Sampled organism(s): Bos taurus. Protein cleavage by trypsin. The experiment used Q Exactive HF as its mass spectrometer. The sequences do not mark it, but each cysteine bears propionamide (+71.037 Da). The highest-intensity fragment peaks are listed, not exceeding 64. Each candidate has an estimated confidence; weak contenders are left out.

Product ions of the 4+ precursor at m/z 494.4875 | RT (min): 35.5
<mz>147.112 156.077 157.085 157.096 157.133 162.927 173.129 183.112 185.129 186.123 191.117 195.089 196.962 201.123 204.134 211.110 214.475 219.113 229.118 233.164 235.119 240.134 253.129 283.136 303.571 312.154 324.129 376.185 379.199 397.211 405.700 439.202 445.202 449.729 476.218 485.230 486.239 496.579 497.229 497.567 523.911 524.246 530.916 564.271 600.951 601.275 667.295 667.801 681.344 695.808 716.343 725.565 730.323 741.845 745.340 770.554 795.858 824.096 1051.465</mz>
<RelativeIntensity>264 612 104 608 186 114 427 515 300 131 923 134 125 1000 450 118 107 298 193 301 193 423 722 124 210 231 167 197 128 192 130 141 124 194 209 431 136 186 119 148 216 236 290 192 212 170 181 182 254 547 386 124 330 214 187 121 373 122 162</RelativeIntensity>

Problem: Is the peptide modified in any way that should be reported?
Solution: No.

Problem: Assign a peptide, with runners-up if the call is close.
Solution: GVEVTVGHEQEEGGKWPH
P(correct): 99%
Competing matches: none

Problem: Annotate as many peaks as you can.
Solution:
ion	m/z
y1	156.077
b2	157.096
y2-H2O	235.119
y2	253.129
int GHE	324.129
y7^2	405.700
y3	439.202
y11^3	445.202
y13^3	497.229
y13^3 iso1	497.567
y14^3	530.916
y11^2	667.295
b13-NH3^2	667.801
y6	681.344
y12^2	695.808
y13^2	745.340
y14^2	795.858

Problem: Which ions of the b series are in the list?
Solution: b2.